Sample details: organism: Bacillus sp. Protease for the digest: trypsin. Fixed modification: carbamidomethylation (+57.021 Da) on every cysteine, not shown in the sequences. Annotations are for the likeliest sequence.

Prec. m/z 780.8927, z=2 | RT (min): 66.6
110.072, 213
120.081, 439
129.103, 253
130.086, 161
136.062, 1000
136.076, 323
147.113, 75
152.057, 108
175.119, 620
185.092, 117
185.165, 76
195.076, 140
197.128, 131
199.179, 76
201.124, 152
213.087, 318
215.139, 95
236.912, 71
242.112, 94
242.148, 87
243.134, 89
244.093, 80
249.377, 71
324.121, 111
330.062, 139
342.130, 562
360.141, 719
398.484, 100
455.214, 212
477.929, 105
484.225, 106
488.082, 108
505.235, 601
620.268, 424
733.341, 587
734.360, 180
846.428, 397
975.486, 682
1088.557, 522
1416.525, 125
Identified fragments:
360.141	b3
975.486	y8
175.119	y1
505.235	y4
733.341	y6
342.130	b3-H2O
1088.557	y9
620.268	y5
846.428	y7
213.087	b2-H2O
455.214	b4-H2O
215.139	int. EI-CO
243.134	int. EI
244.093	int. EN
Sequence: ETEILEILDENSR (prob. 99%)
Formula: C65H109N17O27; Cleavages seen: 8 of 12; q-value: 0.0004